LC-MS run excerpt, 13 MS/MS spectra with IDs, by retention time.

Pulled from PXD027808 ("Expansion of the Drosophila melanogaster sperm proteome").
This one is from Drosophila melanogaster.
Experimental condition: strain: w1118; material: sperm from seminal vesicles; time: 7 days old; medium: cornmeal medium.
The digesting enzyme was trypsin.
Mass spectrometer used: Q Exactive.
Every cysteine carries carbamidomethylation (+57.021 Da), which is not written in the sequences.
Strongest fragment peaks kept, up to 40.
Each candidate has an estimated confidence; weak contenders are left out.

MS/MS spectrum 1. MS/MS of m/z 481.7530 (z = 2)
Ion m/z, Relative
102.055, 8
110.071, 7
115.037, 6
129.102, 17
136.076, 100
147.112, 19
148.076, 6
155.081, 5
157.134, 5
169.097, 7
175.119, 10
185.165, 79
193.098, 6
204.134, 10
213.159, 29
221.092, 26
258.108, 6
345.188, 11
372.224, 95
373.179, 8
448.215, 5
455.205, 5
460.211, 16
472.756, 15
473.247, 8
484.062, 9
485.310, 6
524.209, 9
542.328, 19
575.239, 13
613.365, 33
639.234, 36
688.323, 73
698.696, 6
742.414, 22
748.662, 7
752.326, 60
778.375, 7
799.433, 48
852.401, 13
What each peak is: y1+ +K 147.112, y2+ +G 204.134, y4+ +PA 372.224, y5+ +L 485.310, y6+ +G 542.328, y7+ +A 613.365, y8+ +E 742.414, y9+ +G 799.433, b2+ +YG 221.092, b7+ 688.323, y1-H2O+ 129.102, a2+ 193.098, internal-PA 169.097, internal-GEA 258.108, Imm-E 102.055, Imm-Y 136.076
Top candidate: YGEAGLPAGK
Assignment confidence: 99%
PTMs: none
Calculated monoisotopic mass: 961.4869 Da

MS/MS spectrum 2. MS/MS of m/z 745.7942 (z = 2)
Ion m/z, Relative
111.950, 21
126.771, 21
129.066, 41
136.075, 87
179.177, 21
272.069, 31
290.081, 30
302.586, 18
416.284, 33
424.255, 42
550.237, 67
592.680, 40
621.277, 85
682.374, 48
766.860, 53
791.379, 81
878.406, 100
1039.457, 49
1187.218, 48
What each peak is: y4+ 550.237, y5+ +A 621.277, y7+ +GL 791.379, y8+ +S 878.406, b2+ +EC 290.081, b2-H2O+ 272.069, Imm-Y 136.075
Top candidate: ECYCSGLASQCR
Assignment confidence: 90%
PTMs: only the fixed ones
Calculated monoisotopic mass: 1489.5748 Da

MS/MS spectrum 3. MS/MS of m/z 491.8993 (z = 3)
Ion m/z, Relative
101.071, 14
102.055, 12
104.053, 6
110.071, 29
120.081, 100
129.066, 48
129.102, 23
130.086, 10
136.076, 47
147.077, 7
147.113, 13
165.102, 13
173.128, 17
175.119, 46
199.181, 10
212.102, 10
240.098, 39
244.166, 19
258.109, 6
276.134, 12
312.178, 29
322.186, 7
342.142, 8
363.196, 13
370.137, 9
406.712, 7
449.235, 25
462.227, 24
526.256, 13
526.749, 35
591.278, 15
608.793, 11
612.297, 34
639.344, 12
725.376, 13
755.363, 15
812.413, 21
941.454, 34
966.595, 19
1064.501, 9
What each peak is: y1+ +R 175.119, y2+ +H 312.178, y3+ +H 449.235, y4+ +Y 612.297, y5+ +I 725.376, y5++ 363.196, y6+ +S 812.413, y6++ 406.712, y7+ +E 941.454, y9++ +FQ 608.793, b2+ +EQ 258.109, y7-H2O++ 462.227, y8-H2O++ 526.256, y8-NH3++ 526.749, b2-H2O+ 240.098, a1+ 102.055, internal-QF 276.134, Imm-Q 101.071, Imm-H 110.071, Imm-F 120.081, Imm-Y 136.076
Top candidate: EQFQESIYHHR
Assignment confidence: 99%
PTMs: none
Calculated monoisotopic mass: 1472.6797 Da

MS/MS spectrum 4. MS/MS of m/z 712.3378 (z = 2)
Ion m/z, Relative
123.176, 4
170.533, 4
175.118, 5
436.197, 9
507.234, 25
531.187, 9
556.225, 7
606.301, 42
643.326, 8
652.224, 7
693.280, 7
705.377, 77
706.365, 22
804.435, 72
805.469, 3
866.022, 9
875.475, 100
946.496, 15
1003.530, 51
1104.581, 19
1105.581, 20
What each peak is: y1+ +R 175.118, y3+ +TC 436.197, y4+ +A 507.234, y5+ +V 606.301, y6+ +V 705.377, y7+ +V 804.435, y8+ +A 875.475, y10+ +GA 1003.530, y11+ +T 1104.581, b6-H2O+ 531.187, y11+ M+1 1105.581
Top candidate: GDM[Oxidation]TGAAVVVATCR
Assignment confidence: 99%
PTMs: oxidation on M3
Calculated monoisotopic mass: 1422.6595 Da

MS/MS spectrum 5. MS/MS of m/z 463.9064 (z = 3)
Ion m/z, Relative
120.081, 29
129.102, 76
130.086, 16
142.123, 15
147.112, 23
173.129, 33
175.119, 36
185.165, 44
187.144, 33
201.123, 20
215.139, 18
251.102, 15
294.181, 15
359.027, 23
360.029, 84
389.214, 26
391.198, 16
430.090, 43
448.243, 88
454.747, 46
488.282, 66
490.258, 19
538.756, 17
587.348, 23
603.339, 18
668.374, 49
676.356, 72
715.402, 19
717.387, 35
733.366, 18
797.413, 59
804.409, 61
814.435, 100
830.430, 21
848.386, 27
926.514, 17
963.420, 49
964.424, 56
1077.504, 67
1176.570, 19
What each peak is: y1+ +K 147.112, y6+ 733.366, y7+ +D 848.386, y8+ +D 963.420, y9++ +I 538.756, b2+ +LT 215.139, y1-H2O+ 129.102, y1-NH3+ 130.086, a2+ 187.144, y8+ M+1 964.424
Top candidate: LTVIDDMSRPDK
Assignment confidence: 90%
PTMs: none
Calculated monoisotopic mass: 1388.6970 Da
Probable co-eluting peptide: RPGHIDQVVVDR [z=3] - y1+ 175.119, y3+ 389.214, b4+ 448.243, y4+ 488.282, y5+ 587.348, b6+ 676.356, b7+ 804.409

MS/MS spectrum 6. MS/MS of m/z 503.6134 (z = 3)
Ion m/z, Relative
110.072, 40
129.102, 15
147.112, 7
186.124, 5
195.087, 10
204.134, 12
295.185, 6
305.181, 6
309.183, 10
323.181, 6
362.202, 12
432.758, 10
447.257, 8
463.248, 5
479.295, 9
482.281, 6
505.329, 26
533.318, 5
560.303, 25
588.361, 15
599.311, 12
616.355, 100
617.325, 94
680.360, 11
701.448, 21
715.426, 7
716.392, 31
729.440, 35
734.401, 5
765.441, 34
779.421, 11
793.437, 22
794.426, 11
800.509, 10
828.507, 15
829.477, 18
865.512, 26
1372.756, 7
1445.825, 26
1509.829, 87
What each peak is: y1+ +K 147.112, y2+ +G 204.134, y3+ +T 305.181, y4+ +G 362.202, y5+ +T 463.248, y6+ +P 560.303, y7+ +G 617.325, y8+ +V 716.392, y9+ +L 829.477, b2+ +HG 195.087, b3+ +K 323.181, b5+ +PI 533.318, b6+ +M[Oxidation] 680.360, b7+ +L 793.437, y1-H2O+ 129.102, y2-H2O+ 186.124, y7-H2O+ 599.311, b6-CH4SO+ 616.355, b7-CH4SO+ 729.440, b8-CH4SO+ 828.507, a3+ 295.185, a7+ 765.441, p-CH4SO+++ 482.281, Imm-H 110.072
Top candidate: HGKPIM[Oxidation]LVGPTGTGK
Assignment confidence: 99%
PTMs: oxidation on M6
Calculated monoisotopic mass: 1507.8181 Da

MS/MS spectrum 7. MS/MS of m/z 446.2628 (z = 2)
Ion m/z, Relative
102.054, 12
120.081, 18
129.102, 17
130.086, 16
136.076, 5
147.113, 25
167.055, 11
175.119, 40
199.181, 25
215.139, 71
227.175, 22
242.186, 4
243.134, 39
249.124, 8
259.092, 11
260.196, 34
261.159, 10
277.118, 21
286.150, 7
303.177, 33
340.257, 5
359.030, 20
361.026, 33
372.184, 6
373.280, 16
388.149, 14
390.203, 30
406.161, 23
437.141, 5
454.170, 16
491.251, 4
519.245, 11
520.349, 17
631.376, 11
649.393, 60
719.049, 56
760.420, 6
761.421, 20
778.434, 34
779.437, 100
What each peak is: y1+ +K 147.113, y2+ +L 260.196, y3+ +L 373.280, y4+ +F 520.349, y5+ +E 649.393, y6+ +E 778.434, b2+ +LE 243.134, b4+ +EF 519.245, y1-H2O+ 129.102, y1-NH3+ 130.086, y2-H2O+ 242.186, y5-H2O+ 631.376, y6-H2O+ 760.420, a2+ 215.139, a4+ 491.251, internal-LL-CO 199.181, internal-LL 227.175, internal-EF-CO 249.124, internal-EE 259.092, internal-FL 261.159, internal-EF 277.118, internal-EEF-H2O 388.149, internal-EFL 390.203, internal-EEF 406.161, Imm-E 102.054, Imm-F 120.081
Top candidate: LEEFLLK
Assignment confidence: 99%
PTMs: none
Calculated monoisotopic mass: 890.5113 Da

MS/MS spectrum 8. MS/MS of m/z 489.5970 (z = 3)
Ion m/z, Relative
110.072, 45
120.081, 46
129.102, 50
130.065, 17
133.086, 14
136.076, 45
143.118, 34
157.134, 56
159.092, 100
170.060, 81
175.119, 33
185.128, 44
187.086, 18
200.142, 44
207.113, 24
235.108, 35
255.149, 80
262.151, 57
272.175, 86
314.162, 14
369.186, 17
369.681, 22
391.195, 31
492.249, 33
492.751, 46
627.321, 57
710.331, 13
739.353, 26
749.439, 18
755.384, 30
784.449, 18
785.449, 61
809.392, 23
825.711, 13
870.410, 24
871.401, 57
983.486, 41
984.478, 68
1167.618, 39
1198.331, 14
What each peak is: y1+ +R 175.119, y2+ +S 262.151, y3+ +E 391.195, y5+ +HV 627.321, y5++ 314.162, y6+ +Q 755.384, y7+ +D 870.410, y8+ +L 983.486, y8++ 492.249, y10+ +AI 1167.618, y6-H2O++ 369.186, y6-NH3++ 369.681, a2+ 272.175, Imm-H 110.072, Imm-W 159.092
Top candidate: WLAILDQHVESR
Assignment confidence: 99%
PTMs: none
Calculated monoisotopic mass: 1465.7678 Da

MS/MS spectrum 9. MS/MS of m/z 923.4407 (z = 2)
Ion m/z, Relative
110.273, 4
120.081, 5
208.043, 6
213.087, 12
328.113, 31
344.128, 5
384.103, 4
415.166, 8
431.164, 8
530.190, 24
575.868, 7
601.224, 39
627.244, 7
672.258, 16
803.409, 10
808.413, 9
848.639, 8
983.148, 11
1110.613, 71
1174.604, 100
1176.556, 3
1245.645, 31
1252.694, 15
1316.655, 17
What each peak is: y10+ 1174.604, y11+ +A 1245.645, b2+ +DP 213.087, b3+ +D 328.113, b5+ +MA 530.190, b6+ +A 601.224, b7+ +A 672.258, y10-CH4SO+ 1110.613, internal-PDM 344.128
Top candidate: DPDMAAAPILVM[Oxidation]ESDVR
Assignment confidence: 90%
PTMs: oxidation on M12
Calculated monoisotopic mass: 1844.8648 Da

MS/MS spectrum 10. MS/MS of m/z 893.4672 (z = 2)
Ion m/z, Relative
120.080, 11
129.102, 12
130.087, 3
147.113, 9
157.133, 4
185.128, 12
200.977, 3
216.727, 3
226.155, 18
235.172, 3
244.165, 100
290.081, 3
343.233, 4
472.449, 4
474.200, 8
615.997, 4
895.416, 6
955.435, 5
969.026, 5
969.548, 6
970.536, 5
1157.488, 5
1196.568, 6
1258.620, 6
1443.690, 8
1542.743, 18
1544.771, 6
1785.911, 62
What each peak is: y1+ +K 147.113, y2+ +P 244.165, y3+ +V 343.233, y8+ 969.548, b2+ +IA 185.128, b4+ +EC 474.200, b12+ 1443.690, y1-H2O+ 129.102, y1-NH3+ 130.087, y2-H2O+ 226.155, a2+ 157.133, p+ 1785.911, internal-EC 290.081, Imm-F 120.080
Top candidate: IAECITEHLQTFVPK
Assignment confidence: 90%
PTMs: only the fixed ones
Calculated monoisotopic mass: 1784.9131 Da

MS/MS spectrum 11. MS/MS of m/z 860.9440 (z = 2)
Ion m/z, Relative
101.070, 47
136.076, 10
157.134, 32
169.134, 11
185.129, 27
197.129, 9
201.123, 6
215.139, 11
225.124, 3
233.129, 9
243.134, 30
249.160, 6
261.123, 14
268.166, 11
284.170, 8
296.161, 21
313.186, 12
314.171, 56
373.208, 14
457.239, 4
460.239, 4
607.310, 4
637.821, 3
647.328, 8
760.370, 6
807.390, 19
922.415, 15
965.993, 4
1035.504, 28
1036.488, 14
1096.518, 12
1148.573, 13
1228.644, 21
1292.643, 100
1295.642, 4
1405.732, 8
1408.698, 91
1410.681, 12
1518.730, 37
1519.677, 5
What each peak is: y3+ +PEK 373.208, y4+ +S 460.239, y5+ +F 607.310, y7+ +AE 807.390, y8+ +D 922.415, y9+ +L 1035.504, y10+ +I 1148.573, y12+ +PY 1408.698, b2+ +AL 185.129, b3+ +Q 313.186, y11-H2O++ 647.328, y13-H2O+ 1518.730, y13-NH3++ 760.370, b3-NH3+ 296.161, a2+ 157.134, internal-PY-CO 233.129, internal-PY 261.123, Imm-Q 101.070, Imm-Y 136.076
Top candidate: ALQPYILDAEFSPEK
Assignment confidence: 99%
PTMs: none
Calculated monoisotopic mass: 1719.8720 Da

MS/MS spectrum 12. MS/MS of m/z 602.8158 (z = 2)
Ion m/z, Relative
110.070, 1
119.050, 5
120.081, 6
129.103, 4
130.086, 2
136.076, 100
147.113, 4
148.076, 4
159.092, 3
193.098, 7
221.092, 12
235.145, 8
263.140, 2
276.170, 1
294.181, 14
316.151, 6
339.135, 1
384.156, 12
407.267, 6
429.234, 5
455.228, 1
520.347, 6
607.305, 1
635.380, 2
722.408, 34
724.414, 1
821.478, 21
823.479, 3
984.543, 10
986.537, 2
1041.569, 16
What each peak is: y1+ +K 147.113, y2+ +F 294.181, y3+ +L 407.267, y4+ +L 520.347, y5+ +D 635.380, y6+ +S 722.408, y7+ +V 821.478, y8+ +Y 984.543, y9+ +G 1041.569, b2+ +YG 221.092, b3+ +Y 384.156, y1-H2O+ 129.103, y1-NH3+ 130.086, y2-H2O+ 276.170, a2+ 193.098, internal-YV-CO 235.145, internal-YV 263.140, internal-SDL 316.151, internal-SDLL 429.234, Imm-F 120.081, Imm-Y 136.076
Top candidate: YGYVSDLLFK
Assignment confidence: 99%
PTMs: none
Calculated monoisotopic mass: 1203.6176 Da

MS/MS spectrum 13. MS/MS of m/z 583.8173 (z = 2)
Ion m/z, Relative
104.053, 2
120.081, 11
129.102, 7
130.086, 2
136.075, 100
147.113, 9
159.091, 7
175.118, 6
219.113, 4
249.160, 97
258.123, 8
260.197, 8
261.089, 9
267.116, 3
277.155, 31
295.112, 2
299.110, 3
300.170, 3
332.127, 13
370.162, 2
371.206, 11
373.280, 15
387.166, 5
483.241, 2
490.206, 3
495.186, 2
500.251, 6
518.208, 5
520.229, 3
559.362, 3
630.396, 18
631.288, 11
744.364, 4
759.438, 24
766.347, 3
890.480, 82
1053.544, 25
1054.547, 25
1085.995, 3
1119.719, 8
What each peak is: y1+ +K 147.113, y2+ +L 260.197, y3+ +L 373.280, y4+ +W 559.362, y5+ +A 630.396, y6+ +E 759.438, y7+ +M 890.480, y8+ +Y 1053.544, b2+ +IY 277.155, y1-H2O+ 129.102, y1-NH3+ 130.086, a2+ 249.160, internal-AW 258.123, internal-ME 261.089, internal-YM-CO 267.116, internal-YM 295.112, internal-WL 300.170, internal-MEA 332.127, internal-AWL 371.206, internal-EAW 387.166, internal-EAWL 500.251, internal-MEAW 518.208, Imm-M 104.053, Imm-Y 136.075, Imm-W 159.091, y8+ M+1 1054.547
Top candidate: IYMEAWLLK
Assignment confidence: 99%
PTMs: none
Calculated monoisotopic mass: 1165.6206 Da